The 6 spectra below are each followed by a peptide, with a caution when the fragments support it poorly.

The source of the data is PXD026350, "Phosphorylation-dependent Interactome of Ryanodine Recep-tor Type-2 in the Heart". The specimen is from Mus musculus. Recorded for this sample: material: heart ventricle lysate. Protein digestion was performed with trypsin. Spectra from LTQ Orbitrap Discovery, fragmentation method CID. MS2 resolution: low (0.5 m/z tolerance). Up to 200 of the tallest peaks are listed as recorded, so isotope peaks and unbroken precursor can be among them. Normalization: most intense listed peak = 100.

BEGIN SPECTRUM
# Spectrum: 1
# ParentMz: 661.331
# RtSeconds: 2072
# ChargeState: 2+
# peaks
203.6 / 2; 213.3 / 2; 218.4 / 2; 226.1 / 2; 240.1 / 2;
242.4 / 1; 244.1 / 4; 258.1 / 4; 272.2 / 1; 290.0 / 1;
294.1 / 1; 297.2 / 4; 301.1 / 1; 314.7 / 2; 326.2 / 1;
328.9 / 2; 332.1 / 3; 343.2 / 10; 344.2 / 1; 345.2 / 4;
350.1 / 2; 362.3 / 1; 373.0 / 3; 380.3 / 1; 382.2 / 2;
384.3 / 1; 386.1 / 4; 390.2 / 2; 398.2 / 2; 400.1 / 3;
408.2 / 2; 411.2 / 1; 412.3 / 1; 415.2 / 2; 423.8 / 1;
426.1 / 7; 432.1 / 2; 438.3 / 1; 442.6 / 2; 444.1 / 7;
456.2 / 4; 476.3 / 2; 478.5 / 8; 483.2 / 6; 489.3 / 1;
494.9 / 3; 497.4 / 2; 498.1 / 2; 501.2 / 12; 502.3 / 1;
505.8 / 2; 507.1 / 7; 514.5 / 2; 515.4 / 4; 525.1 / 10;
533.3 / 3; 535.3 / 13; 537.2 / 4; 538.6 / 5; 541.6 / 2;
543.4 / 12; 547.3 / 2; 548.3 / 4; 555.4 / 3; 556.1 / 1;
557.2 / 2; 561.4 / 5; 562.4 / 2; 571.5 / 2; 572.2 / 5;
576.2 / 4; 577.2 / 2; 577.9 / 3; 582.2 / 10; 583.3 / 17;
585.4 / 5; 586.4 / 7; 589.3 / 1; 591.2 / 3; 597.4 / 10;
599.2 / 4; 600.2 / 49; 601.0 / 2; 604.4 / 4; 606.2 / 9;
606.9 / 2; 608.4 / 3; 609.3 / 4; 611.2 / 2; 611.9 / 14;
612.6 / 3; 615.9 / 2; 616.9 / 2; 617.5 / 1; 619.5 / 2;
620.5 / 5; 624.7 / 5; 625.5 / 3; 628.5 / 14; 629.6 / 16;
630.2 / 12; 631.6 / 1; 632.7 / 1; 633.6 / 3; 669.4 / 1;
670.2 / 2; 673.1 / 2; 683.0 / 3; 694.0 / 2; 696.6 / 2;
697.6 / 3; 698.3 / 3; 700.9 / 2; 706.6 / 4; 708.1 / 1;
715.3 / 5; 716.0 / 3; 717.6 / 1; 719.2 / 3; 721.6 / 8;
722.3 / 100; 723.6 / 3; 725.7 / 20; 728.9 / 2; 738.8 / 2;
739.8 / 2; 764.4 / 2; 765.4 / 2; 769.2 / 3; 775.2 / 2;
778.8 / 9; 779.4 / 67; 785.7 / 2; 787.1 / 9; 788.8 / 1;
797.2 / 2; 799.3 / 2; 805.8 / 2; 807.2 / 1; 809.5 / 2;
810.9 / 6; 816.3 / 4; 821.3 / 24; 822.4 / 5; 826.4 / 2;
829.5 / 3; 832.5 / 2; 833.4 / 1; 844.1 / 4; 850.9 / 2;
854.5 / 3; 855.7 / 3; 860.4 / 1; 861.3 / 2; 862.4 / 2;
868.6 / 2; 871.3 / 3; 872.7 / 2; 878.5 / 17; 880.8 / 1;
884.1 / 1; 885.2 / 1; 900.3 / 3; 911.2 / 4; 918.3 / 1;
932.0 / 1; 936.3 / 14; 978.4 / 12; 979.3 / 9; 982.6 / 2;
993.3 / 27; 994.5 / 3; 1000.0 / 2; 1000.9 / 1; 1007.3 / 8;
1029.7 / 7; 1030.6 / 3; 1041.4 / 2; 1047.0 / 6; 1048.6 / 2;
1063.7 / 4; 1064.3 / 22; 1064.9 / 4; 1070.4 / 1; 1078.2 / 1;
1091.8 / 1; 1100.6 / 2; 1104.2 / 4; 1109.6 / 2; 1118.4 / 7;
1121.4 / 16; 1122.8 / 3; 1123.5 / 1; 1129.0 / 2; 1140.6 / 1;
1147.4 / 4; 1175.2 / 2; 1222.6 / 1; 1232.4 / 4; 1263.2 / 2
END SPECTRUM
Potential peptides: {"(+57.02)-VTGADVPM(+15.99)PYAK": 0.50, "VTGAD(+57.02)VPM(+15.99)PYAK": 0.20}
Assigned peaks under the best match: 722.3: y6; 821.3: y7; 936.3: y8; 1007.3: y9; 1064.3: y10; 583.3: y11²⁺; 258.1: b2; 386.1: b4; 501.2: b5; 600.2: b6; 240.1: b2-H2O; 483.2: b5-H2O; 582.2: b6-H2O; 502.3: b5+i; 601.0: b6+i; 822.4: y7+i

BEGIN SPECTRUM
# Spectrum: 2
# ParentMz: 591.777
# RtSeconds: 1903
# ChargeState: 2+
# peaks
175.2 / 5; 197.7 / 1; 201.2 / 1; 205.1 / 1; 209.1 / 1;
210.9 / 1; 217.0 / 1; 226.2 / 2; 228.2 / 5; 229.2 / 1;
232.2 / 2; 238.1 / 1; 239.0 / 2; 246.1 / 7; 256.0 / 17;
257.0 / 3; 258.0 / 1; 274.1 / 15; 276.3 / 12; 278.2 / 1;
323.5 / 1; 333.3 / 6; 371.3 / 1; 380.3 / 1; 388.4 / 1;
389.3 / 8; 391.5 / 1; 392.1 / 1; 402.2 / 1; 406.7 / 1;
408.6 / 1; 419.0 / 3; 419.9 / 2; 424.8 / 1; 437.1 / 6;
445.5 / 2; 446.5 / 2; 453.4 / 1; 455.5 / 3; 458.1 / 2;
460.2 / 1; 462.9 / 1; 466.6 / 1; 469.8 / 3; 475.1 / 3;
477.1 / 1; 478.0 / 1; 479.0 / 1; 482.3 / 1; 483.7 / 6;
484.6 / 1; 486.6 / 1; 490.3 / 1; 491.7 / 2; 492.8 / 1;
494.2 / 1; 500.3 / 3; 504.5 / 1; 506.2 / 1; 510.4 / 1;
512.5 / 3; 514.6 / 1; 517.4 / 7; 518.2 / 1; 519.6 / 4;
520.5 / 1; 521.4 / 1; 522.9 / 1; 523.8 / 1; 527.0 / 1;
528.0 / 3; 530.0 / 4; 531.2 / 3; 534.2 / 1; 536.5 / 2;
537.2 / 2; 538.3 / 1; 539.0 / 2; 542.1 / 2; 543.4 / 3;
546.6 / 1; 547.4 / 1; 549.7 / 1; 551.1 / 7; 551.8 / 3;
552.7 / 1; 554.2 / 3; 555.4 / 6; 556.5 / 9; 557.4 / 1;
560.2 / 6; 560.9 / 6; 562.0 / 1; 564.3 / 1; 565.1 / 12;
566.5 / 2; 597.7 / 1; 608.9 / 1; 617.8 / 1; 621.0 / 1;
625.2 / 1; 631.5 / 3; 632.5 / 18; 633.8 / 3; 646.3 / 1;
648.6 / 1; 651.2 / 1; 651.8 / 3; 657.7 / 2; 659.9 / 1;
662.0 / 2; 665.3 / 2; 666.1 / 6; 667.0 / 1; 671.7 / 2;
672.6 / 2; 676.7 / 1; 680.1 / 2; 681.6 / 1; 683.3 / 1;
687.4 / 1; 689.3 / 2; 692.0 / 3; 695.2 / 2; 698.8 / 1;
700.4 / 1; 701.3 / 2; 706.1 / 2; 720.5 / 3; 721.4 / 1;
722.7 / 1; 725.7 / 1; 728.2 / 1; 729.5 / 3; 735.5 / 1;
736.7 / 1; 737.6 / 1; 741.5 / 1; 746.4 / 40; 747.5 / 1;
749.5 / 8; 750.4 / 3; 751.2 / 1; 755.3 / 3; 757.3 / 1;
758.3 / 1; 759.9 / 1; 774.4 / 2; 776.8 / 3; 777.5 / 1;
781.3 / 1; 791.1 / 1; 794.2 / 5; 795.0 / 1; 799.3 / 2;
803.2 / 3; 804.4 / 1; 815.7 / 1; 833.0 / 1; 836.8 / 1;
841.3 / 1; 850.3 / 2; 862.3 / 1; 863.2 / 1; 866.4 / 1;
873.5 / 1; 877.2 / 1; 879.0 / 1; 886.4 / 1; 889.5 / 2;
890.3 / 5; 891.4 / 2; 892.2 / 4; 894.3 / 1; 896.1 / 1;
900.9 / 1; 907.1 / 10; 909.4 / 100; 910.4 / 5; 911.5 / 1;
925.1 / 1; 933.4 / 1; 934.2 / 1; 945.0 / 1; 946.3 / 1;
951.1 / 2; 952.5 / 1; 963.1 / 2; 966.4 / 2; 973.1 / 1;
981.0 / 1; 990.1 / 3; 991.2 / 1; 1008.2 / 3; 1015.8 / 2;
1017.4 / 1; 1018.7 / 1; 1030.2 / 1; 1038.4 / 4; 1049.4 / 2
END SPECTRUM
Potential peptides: {"(+57.02)-SEYNDQLTR": 0.80}
Assigned peaks: 175.2: y1; 276.3: y2; 389.3: y3; 517.4: y4; 632.5: y5; 746.4: y6; 909.4: y7; 1038.4: y8; 274.1: b2; 437.1: b3; 551.1: b4; 666.1: b5; 794.2: b6; 907.1: b7; 500.3: y4-NH3; 256.0: b2-H2O; 419.0: b3-H2O; 890.3: b7-NH3; 246.1: a2; 518.2: y4+i; 667.0: b5+i; 747.5: y6+i; 910.4: y7+i

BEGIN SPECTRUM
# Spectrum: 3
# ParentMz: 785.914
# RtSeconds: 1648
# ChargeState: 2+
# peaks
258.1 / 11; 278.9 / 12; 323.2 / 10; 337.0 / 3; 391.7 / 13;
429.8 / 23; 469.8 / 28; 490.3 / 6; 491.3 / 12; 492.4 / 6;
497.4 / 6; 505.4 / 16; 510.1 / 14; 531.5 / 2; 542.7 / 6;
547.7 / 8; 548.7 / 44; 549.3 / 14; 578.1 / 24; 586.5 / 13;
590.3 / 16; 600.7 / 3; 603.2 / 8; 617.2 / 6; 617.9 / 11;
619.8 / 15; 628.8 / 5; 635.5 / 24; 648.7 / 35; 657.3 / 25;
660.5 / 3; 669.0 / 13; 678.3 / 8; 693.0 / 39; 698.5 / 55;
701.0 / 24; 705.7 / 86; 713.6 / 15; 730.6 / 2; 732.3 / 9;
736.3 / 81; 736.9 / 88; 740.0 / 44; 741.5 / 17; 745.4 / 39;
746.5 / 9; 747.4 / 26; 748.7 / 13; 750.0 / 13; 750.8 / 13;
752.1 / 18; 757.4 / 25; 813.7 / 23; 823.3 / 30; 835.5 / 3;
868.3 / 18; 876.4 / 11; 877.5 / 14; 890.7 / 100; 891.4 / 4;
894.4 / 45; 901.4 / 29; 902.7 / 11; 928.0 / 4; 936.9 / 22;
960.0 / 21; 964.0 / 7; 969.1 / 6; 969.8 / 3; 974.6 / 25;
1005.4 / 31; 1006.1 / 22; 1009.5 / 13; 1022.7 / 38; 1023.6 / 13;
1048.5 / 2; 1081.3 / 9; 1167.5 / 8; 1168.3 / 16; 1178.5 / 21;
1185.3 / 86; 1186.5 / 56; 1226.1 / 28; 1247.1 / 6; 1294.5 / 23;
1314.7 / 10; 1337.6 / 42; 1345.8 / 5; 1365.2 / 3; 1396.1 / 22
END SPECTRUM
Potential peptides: {"(+57.02)-LSKYQASTSNTVSK": 0.85}
PTMs: carbamidomethylation on the N-terminus
Assigned peaks: 635.5: y6; 736.3: y7; 823.3: y8; 894.4: y9; 1022.7: y10; 1185.3: y11; 657.3: y12²⁺; 701.0: y13²⁺; 258.1: b2; 549.3: b4; 835.5: b7; 1337.6: b12; 617.2: y6-H2O; 876.4: y9-H2O; 1167.5: y11-H2O; 1005.4: b9-H2O or y10-NH3; 1186.5: y11+i

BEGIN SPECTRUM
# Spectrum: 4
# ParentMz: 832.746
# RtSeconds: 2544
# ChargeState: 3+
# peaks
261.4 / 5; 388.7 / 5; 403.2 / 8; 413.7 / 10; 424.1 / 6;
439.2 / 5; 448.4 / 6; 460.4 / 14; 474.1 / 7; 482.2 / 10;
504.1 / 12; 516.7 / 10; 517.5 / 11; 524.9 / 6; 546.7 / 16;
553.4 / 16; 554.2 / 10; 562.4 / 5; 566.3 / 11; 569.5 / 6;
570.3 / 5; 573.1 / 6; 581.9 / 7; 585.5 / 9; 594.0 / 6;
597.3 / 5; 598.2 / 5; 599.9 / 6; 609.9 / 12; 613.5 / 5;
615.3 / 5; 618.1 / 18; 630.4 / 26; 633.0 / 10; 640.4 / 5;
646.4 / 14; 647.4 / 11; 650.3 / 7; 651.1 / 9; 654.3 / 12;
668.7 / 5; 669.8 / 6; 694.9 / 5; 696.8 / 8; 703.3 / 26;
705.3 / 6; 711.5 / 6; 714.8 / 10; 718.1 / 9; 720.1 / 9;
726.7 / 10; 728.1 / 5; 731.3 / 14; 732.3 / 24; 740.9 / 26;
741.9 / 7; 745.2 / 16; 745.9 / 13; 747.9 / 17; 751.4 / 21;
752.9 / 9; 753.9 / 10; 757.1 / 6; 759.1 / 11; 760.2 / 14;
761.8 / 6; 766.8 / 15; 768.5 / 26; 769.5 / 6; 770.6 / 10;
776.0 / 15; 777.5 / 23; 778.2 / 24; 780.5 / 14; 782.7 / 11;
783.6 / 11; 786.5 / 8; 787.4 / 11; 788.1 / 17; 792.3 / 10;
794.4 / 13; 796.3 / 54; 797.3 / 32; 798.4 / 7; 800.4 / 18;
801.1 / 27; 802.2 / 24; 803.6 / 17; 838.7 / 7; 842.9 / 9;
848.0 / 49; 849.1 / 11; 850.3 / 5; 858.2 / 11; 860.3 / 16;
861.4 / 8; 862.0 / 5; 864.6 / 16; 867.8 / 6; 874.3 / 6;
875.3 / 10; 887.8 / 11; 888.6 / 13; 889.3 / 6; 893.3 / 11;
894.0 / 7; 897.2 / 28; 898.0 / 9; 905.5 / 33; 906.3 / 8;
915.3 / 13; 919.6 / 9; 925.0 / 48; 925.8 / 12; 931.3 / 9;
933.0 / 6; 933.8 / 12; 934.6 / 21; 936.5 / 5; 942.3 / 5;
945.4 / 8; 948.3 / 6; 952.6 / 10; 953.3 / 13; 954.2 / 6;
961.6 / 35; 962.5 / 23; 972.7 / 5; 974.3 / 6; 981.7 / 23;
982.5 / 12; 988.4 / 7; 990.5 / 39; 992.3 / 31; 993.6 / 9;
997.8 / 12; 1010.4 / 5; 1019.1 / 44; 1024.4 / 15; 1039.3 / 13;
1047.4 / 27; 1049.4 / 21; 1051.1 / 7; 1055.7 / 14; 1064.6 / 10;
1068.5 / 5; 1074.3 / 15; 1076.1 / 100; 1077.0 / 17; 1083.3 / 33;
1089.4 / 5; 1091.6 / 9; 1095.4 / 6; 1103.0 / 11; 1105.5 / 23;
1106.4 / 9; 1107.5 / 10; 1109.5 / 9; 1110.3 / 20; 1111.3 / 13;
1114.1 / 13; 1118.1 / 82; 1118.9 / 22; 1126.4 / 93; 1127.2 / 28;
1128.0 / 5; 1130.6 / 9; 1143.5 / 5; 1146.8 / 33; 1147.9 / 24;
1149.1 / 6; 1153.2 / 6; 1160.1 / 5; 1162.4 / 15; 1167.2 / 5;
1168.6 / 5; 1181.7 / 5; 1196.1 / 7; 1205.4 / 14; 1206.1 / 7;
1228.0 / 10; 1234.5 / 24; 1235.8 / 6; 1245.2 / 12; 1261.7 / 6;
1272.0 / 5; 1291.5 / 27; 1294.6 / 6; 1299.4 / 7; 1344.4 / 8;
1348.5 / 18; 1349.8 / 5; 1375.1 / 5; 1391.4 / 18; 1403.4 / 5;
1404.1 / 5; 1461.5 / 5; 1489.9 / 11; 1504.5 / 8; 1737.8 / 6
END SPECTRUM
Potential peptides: {"MLSAFNLQE(+57.02)NYHTLSGSASGGVR": 0.20, "(+57.02)-MLSAFNLQENYHTLSGSASGGVR": 0.10, "MLSAFNLQENYH(+57.02)TLSGSASGGVR": 0.05}
Assigned peaks under the best match: 1291.5: y13; 703.3: y14²⁺; 796.3: y15²⁺; 1083.3: y20²⁺; 1126.4: y21²⁺; 403.2: b4; 905.5: b8; 1091.6: b9; 615.3: y7-H2O; 646.4: y13²⁺ or b6-H2O; 777.5: y9 or b7; 860.3: y16²⁺ or b14²⁺; 906.3: b8+i

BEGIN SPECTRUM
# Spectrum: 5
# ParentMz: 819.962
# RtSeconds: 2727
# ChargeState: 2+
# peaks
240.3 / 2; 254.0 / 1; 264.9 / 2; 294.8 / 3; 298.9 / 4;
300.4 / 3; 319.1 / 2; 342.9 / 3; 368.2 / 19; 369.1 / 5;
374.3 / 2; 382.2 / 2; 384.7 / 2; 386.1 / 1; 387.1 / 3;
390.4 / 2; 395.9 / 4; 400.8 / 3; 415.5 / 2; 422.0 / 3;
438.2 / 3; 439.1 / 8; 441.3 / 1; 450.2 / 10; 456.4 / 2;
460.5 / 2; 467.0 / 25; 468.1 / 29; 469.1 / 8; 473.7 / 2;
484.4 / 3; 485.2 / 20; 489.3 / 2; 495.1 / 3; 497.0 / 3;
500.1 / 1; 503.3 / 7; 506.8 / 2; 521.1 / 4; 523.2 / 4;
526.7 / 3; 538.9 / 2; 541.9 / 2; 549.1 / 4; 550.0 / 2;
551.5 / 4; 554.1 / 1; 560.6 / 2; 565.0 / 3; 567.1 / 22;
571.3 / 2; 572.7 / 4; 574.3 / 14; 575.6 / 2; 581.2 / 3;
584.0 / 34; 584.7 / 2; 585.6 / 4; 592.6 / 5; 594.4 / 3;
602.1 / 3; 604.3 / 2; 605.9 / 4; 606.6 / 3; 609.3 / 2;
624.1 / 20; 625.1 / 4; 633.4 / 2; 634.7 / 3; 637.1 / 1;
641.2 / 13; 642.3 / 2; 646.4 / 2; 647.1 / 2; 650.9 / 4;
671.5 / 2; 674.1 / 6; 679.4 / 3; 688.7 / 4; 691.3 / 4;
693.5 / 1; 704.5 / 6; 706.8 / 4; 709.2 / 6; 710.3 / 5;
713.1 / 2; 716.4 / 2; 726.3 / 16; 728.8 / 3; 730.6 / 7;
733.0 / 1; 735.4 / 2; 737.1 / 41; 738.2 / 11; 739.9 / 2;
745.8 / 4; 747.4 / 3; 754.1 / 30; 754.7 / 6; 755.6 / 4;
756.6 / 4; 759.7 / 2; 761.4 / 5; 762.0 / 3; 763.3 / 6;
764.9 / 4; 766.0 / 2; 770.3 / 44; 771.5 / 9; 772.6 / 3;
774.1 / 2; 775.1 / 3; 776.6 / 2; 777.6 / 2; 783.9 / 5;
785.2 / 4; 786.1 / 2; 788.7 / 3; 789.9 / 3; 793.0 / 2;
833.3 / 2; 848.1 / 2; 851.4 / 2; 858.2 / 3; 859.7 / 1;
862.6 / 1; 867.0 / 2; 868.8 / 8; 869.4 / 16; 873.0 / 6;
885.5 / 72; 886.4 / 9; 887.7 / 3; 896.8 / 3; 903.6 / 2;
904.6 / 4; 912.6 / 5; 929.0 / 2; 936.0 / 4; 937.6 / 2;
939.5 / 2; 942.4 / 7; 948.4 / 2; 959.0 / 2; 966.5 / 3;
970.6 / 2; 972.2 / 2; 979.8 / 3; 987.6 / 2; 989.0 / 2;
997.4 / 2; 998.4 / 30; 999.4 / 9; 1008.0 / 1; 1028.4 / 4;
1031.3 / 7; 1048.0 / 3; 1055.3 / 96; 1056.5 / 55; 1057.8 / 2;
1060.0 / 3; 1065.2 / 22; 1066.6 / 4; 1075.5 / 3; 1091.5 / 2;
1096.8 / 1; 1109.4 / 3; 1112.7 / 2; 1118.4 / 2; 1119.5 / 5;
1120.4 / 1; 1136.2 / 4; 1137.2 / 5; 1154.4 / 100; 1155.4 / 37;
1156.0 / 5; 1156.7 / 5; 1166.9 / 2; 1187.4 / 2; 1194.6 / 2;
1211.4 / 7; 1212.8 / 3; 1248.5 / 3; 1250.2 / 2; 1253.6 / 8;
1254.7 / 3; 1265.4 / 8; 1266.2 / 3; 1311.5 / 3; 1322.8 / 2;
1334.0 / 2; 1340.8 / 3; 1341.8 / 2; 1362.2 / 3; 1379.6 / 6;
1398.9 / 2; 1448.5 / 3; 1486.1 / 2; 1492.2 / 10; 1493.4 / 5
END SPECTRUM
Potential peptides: {"(+57.02)-LGASVVGIDPVAENIK": 0.65}
Assigned peaks: 574.3: y5; 770.3: y7; 885.5: y8; 998.4: y9; 1055.3: y10; 1154.4: y11; 1253.6: y12; 298.9: b3; 485.2: b5; 584.0: b6; 641.2: b7; 754.1: b8; 869.4: b9; 966.5: b10; 1065.2: b11; 1379.6: b14; 368.2: b4-H2O; 467.0: b5-H2O; 468.1: b5-NH3; 567.1: b6-NH3; 1118.4: b12-H2O; 369.1: b4-H2O+i; 469.1: b5-NH3+i; 642.3: b7+i; 771.5: y7+i; 886.4: y8+i; 999.4: y9+i; 1155.4: y11+i; 1254.7: y12+i

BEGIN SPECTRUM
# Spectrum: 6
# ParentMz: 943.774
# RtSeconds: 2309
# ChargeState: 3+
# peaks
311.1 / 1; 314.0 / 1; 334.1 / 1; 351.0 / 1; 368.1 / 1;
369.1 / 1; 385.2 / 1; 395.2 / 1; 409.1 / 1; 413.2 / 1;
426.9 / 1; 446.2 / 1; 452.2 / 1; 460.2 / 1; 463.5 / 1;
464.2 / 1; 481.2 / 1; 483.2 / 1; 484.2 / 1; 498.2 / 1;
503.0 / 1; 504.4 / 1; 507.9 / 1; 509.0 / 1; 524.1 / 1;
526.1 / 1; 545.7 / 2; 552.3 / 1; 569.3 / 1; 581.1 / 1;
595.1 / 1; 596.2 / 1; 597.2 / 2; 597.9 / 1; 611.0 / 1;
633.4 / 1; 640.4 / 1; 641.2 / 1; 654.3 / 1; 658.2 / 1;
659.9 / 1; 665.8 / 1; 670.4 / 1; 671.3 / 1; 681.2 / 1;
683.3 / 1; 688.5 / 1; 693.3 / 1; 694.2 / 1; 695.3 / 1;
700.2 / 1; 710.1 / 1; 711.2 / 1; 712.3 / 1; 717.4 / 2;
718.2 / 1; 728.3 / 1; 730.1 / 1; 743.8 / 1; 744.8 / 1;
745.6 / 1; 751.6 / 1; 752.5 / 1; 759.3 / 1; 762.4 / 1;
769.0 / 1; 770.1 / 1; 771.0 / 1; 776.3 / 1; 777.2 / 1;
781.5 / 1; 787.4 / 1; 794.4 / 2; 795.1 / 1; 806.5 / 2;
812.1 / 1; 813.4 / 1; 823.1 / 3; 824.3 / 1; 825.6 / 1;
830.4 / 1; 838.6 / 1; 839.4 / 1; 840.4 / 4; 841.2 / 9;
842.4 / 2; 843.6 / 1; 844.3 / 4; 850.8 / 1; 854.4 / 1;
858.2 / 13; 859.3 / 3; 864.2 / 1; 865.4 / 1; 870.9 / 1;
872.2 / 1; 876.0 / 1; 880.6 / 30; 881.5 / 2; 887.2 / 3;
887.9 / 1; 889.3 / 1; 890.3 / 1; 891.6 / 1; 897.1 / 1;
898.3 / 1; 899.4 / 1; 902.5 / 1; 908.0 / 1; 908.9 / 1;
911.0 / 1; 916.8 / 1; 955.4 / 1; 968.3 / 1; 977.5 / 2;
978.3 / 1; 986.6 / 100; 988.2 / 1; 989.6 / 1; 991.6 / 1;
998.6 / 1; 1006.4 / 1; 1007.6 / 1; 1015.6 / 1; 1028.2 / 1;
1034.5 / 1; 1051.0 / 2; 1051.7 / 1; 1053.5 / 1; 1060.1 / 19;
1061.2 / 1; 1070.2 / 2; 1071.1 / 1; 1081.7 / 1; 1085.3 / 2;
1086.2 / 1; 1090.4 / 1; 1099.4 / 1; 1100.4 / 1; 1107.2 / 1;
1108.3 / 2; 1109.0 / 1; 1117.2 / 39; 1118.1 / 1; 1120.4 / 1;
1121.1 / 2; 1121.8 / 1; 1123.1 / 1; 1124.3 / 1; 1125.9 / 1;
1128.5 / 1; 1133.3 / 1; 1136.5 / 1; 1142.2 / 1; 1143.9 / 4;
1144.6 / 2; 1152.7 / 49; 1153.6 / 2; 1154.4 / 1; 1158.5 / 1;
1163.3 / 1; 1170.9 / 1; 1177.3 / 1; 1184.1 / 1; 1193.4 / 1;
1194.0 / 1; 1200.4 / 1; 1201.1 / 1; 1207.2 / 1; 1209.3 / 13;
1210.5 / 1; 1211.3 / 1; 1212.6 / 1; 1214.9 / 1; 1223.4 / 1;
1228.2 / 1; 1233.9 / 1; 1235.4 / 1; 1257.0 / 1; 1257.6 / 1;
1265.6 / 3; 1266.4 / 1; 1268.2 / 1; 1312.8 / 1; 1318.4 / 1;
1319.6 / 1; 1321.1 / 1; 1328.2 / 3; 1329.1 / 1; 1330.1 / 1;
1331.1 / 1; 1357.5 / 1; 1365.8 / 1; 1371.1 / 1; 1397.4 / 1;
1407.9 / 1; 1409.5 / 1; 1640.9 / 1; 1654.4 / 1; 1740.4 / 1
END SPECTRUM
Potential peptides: {"VAELLANM(+15.99)PDPTQDEVRGDEEEGE(+14.02)R": 0.35, "VAELLANM(+15.99)PDPTQDEVRGDE(+14.02)EEGER": 0.15, "VAELLANM(+15.99)PDPTQDEVRGDEE(+14.02)EGER": 0.15, "VAELLANM(+15.99)PDPTQDEVRGDEEE(+14.02)GER": 0.15}
Assigned peaks under the best match: 880.6: y15²⁺; 986.6: y17²⁺; 1060.1: y18²⁺; 1117.2: y19²⁺; 1152.7: y20²⁺; 1209.3: y21²⁺; 806.5: y21³⁺; 1265.6: y22²⁺; 844.3: y22³⁺; 887.2: y23³⁺; 858.2: b8; 1070.2: b10; 1328.2: b24²⁺; 840.4: b8-H2O; 841.2: b8-NH3; 842.4: b8-NH3+i; 1071.1: b10+i